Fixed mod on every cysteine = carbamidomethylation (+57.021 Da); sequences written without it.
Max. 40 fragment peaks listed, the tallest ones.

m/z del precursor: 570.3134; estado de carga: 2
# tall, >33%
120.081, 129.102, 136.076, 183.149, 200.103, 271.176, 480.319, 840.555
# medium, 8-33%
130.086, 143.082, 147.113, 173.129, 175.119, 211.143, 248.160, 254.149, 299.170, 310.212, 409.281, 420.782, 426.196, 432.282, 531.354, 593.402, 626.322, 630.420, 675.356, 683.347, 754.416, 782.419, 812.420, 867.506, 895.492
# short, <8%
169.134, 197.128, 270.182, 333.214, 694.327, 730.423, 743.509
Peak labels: y1+ +K at 147.113, y3+ +SV at 333.214, y6+ +FHL at 730.423, b6+ at 694.327, y1-H2O+ at 129.102, y1-NH3+ at 130.086, a3+ at 254.149, imm. F at 120.081
Sequence: (pyro)-QGLQFHLSVK
Assignment confidence: high
Could also be: nothing close
Modifications: cyclisation to pyroglutamate on the N-terminus
Precursor mass error: -1.1 ppm
Intensity explained: 24%
Source protein: Dihydrolipoyl dehydrogenase (odhL, Q1LLP9)
Position in protein: 236-245
Order not shown by the fragments: Q1-Q4, F5-H6, S8-V9
Probably co-isolated: AAGVPIVVAITK (2+), giving b2+ at 143.082, b3+ at 200.103, y2+ at 248.160, b4+ at 299.170, y4+ at 432.282, y5+ at 531.354, y6+ at 630.420, y8+ at 840.555

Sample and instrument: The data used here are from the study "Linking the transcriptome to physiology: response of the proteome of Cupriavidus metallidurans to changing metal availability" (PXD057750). Organism: Cupriavidus metallidurans CH34. Recorded for this sample: medium: Tris-buffered mineral salt medium with sodium gluconate. Digestion enzyme: trypsin. Acquisition details: instrument Orbitrap Exploris 480, fragmentation HCD.